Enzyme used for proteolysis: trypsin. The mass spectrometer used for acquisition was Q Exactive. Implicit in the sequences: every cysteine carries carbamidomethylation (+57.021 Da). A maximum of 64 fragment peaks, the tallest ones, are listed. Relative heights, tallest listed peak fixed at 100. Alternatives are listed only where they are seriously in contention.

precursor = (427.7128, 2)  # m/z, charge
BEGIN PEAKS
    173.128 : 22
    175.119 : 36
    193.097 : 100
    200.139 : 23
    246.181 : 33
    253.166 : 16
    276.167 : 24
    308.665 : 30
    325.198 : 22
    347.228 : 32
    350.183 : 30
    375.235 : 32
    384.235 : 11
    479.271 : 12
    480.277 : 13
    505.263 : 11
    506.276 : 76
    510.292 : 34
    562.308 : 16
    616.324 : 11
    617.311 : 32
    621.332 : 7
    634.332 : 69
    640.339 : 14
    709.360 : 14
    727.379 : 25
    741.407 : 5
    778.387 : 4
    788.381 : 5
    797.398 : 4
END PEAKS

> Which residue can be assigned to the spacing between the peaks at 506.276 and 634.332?
They sit 128.056 apart, and that matches glutamine (Q) (residue mass 128.059).

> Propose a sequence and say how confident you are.
- GYQMVTR (0.99)

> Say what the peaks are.
175.119 → y1
276.167 → y2
375.235 → y3
506.276 → y4
634.332 → y5
797.398 → y6
616.324 → y5-H2O
617.311 → y5-NH3
308.665 → y5-H2O²⁺
193.097 → a2

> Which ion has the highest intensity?
Identity of m/z 193.097: a2 - the first 2 residues (GY), charge 1+, minus CO.

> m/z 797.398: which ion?
m/z 797.398 is identified as y6, representing the last 6 residues (YQMVTR), charge 1+.